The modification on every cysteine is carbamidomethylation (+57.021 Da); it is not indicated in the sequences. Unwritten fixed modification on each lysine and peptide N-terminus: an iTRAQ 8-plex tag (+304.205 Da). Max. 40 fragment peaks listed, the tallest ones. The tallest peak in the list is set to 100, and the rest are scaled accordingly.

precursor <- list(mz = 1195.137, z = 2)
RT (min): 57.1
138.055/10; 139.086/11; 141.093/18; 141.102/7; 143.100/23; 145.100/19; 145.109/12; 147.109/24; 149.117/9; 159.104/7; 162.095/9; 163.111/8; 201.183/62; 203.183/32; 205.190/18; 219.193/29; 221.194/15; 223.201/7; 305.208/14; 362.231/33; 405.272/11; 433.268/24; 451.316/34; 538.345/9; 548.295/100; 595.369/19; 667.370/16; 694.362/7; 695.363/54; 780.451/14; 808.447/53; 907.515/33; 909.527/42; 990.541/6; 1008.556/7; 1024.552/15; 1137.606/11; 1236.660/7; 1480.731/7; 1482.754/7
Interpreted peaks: 451.316 is y1, 538.345 is y2, 595.369 is y3, 909.527 is y7, 1024.552 is y8, 1482.754 is y12, 362.231 is b1, 433.268 is b2, 548.295 is b3, 695.363 is b4, 808.447 is b5, 907.515 is b6, 1008.556 is b7, 1137.606 is b8, 1236.660 is b9, 1480.731 is b11, 990.541 is b7-H2O, 405.272 is a2, 667.370 is a4, 780.451 is a5, 305.208 is cleaved tag
Putative peptide: GADFLVTEVEN[Deamidated]GGSLGSK, probability 99%
Modified residues: deamidation on N11; Species: Homo sapiens; Neutral mass: 2388.259 Da; Order not shown by the fragments: G12-L15

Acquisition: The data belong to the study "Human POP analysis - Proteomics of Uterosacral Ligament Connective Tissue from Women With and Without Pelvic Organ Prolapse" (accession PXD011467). Organism(s): Homo sapiens. Sample details: material: uterosacral ligament connective tissue. Digestion enzyme: trypsin. Instrument used: Q Exactive.